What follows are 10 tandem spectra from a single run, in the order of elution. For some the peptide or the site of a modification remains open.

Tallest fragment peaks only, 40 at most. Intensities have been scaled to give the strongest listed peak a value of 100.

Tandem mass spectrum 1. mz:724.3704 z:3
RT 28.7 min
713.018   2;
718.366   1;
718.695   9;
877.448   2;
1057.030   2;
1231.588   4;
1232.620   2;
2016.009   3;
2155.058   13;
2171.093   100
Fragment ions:
1231.59,y11
718.37,precursor-H2O(3+)
718.70,precursor-NH3(3+)
2171.09,precursor
Ranked matches:
1. RYVEVHRPLSQTEGENTR - 0.60

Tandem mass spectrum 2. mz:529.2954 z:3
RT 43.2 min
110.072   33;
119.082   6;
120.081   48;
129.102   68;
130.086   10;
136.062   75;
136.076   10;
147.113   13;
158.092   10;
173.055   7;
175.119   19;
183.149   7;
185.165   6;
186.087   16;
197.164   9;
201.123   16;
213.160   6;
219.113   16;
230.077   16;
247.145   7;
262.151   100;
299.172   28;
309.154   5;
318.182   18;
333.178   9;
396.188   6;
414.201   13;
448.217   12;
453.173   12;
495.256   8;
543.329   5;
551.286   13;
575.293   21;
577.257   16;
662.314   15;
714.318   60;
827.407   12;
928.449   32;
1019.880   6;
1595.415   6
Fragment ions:
175.12,y1
262.15,y2
448.22,y4
577.26,y5
714.32,y6
827.41,y7
414.20,y7(2+)
928.45,y8
158.09,y1-NH3
185.17,internal LV-CO
201.12,internal VT
213.16,internal LV
219.11,internal FA
247.15,internal VF
318.18,internal VFA
453.17,internal HEAD
110.07,immonium H
120.08,immonium F
Ranked matches:
1. KLVFAVTIHEADSR - 0.99

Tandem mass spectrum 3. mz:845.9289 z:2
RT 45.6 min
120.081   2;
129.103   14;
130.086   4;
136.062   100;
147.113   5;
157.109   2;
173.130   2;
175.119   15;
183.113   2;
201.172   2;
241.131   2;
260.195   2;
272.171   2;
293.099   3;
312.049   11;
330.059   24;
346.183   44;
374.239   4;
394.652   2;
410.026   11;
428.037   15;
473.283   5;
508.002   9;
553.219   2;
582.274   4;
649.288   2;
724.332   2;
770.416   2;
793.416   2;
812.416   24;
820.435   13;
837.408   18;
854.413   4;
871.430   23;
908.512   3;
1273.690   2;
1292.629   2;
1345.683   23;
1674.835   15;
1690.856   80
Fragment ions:
175.12,y1
346.18,y3
820.44,y7
1292.63,y12
871.43,b8
1345.68,b12
157.11,y1-H2O
854.41,b8-NH3
1690.86,precursor
120.08,immonium F
Ranked matches:
1. RELGSVNDFIVDGNR - 0.90

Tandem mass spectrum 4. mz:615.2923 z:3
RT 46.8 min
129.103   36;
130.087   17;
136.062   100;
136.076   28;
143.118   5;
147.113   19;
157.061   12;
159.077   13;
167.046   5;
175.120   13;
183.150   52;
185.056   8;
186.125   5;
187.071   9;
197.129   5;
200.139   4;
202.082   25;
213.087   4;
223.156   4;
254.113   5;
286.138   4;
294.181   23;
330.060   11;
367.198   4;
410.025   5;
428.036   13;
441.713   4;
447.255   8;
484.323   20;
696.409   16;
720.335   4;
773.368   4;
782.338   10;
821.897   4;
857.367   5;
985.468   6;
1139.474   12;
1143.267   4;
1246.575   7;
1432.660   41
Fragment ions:
147.11,y1
294.18,y2
985.47,y7
1246.58,y9
1432.66,y11
773.37,y12(2+)
821.90,y13(2+)
202.08,b2
129.10,y1-H2O
130.09,y1-NH3
185.06,b2-NH3
136.08,immonium Y
Ranked matches:
1. SNPLGENFNYREEFK - 0.99

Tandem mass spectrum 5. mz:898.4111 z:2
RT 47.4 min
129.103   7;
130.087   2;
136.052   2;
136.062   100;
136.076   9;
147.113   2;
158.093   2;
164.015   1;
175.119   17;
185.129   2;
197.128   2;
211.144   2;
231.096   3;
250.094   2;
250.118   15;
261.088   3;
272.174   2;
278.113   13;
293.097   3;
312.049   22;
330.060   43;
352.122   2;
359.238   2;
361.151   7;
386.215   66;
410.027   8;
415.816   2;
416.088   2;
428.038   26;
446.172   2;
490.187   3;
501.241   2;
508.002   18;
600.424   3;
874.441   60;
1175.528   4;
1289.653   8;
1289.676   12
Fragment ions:
175.12,y1
386.22,y3
501.24,y4
874.44,y7
1175.53,y10
278.11,b2
158.09,y1-NH3
261.09,b2-NH3
361.15,b3-H2O
250.12,a2
211.14,internal PL
231.10,internal TE
136.08,immonium Y
Ranked matches:
1. NYTEIEGDPLYDPNR - 0.90

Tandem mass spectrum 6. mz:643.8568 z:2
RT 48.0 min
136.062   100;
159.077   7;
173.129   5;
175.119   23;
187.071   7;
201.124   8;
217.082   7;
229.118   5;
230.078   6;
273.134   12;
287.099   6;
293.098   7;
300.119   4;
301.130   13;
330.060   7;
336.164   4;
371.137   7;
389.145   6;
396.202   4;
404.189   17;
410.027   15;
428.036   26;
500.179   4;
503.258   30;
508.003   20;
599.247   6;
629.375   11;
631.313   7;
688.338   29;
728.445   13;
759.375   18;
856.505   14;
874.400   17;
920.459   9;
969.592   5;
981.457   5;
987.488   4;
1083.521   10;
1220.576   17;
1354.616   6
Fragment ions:
175.12,y1
629.38,y5
728.45,y6
856.51,y7
969.59,y8
217.08,b2
300.12,b3-H2O
Ranked matches:
1. SETLQVLNNIR - 0.90

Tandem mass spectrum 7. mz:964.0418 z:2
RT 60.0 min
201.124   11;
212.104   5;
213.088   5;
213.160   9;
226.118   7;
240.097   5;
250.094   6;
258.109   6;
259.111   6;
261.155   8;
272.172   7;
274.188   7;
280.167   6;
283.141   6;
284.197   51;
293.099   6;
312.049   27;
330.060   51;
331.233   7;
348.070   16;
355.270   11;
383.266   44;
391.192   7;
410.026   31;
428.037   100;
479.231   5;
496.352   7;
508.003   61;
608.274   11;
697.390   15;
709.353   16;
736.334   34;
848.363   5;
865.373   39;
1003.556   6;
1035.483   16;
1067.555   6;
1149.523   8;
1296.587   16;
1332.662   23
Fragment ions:
331.23,y3
1332.66,y13
284.20,b3
383.27,b4
496.35,b5
201.12,y2-NH3
355.27,a4
Ranked matches:
1. AVIVIVGDSTNEDLAVLAK - 0.90
Likely co-fragmented peptide: DGKPVTVTVELQQSNQTQVDSSTIFNGIEGAEMSNK/4 at m/z 963.72, with y2 261.16, y4 479.23, y5 608.27, b7 697.39, y7 736.33, y8 865.37, y10 1035.48, y11 1149.52, y12 1296.59

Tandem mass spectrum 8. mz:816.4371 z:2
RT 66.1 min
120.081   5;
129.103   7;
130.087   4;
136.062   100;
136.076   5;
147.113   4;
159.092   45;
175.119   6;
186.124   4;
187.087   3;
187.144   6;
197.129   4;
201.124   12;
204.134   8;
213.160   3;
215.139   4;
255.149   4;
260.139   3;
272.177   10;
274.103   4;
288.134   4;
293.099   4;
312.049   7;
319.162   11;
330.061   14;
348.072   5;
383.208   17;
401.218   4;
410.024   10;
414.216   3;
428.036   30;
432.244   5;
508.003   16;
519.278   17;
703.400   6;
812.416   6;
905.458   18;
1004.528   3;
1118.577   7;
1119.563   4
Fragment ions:
147.11,y1
204.13,y2
319.16,y3
432.24,y4
519.28,y5
703.40,y7
905.46,y9
1004.53,y10
1118.58,y11
215.14,b2
401.22,b3
129.10,y1-H2O
130.09,y1-NH3
186.12,y2-H2O
197.13,b2-H2O
383.21,b3-H2O
187.14,a2
274.10,internal SDA
414.22,internal WLN
159.09,immonium W
Ranked matches:
1. LTWLNVSDALSIDGK - 0.99

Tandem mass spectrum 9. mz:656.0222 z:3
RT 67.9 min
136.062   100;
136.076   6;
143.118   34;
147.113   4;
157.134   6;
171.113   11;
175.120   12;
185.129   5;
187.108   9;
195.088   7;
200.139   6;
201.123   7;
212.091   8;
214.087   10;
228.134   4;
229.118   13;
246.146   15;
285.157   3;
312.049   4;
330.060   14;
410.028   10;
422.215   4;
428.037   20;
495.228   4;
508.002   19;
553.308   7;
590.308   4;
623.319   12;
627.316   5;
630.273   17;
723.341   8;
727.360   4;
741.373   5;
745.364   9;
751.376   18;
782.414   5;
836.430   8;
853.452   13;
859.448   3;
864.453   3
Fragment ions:
246.15,y2
553.31,y5
782.41,y7
853.45,y8
171.11,b2
228.13,b3
745.36,b9
229.12,y2-NH3
836.43,y8-NH3
143.12,a2
200.14,a3
285.16,internal VGQ
422.22,internal HGIN
Ranked matches:
1. AVGQGFAGGLAALATQHGINI - 0.90

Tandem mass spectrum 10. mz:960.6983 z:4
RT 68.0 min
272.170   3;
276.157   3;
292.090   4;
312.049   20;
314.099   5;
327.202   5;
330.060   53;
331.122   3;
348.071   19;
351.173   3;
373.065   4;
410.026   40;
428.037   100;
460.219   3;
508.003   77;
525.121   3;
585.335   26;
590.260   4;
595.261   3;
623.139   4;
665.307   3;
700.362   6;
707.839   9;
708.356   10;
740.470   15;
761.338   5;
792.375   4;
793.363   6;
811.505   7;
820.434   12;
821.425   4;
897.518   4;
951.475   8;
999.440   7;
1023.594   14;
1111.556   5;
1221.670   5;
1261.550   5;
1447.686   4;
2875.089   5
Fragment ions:
276.16,y2
999.44,y8
820.43,b8
951.48,b9
1447.69,b25-H2O(2+)
Ranked matches:
1. INELAHAAMTSQDYPTFNFLQWYVAEQHEEEK - 0.60

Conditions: Runs appear to be phosphoproteomic analyses (HAMMOC phosphopeptide enrichment) of Klebsiella pneumoniae and a magA-related sample. Phosphopeptide enrichment by HAMMOC; proteomics LC-MS/MS processed with MaxQuant. Proteins were subjected to digestion with trypsin.